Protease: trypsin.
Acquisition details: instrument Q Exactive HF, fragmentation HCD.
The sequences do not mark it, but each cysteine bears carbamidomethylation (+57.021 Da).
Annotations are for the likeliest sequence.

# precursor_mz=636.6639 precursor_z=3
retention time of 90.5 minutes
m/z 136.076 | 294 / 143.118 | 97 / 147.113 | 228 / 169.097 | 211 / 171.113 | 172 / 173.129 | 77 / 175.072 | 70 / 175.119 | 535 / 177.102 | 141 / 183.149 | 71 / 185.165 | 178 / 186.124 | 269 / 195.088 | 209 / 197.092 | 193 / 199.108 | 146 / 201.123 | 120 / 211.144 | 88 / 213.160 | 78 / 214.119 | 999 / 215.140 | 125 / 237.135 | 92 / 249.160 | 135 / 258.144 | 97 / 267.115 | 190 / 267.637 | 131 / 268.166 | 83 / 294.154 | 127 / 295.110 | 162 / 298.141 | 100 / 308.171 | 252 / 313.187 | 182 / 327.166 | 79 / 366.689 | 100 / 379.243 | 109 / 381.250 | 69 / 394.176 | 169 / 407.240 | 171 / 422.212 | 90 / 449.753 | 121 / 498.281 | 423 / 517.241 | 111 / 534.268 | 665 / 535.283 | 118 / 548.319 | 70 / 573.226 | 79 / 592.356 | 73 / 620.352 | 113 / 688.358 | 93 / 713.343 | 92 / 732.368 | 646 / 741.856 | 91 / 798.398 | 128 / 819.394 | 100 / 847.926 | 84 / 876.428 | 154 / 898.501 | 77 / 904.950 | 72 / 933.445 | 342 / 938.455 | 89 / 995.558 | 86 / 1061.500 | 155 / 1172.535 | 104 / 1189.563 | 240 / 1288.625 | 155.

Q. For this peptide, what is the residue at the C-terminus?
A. R, arginine.

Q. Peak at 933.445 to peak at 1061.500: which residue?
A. The observed gap, 128.055, agrees with the residue mass of glutamine (Q), 128.059.

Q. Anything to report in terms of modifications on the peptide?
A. None.

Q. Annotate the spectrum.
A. 175.119: y1, 534.268: y4, 267.637: y4²⁺, 732.368: y6, 366.689: y6²⁺, 819.394: y7, 876.428: y8, 933.445: y9, 1061.500: y10, 1189.563: y11, 1288.625: y12, 713.343: y13²⁺, 741.856: y14²⁺, 798.398: y15²⁺, 847.926: y16²⁺, 904.950: y17²⁺, 214.119: b2, 313.187: b3, 620.352: b6, 517.241: y4-NH3, 1172.535: y11-NH3, 197.092: b2-NH3, 186.124: a2, 592.356: a6, 143.118: LG-CO internal, 171.113: LG internal, 185.165: VL-CO internal, 195.088: GH internal, 199.108: PT internal, 213.160: VL internal, 237.135: HV internal, 294.154: GHV internal, 308.171: LGH internal, 407.240: VLGH internal, 422.212: GHVQ internal

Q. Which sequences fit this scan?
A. VNVLGHVQQGGSPTPFDR (99%)

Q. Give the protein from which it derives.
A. ATP-dependent 6-phosphofructokinase 1 (pfk-1.1, Q9TZL8, Caenorhabditis elegans), residues 691 to 708.

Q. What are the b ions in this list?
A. b2, b3 and b6.

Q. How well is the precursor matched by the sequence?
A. The expected m/z is 636.6623, making the error +2.6 ppm.

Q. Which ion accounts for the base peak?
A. The peak at m/z 214.119 is the ion b2, which here means the first 2 residues (VN), charge 1+.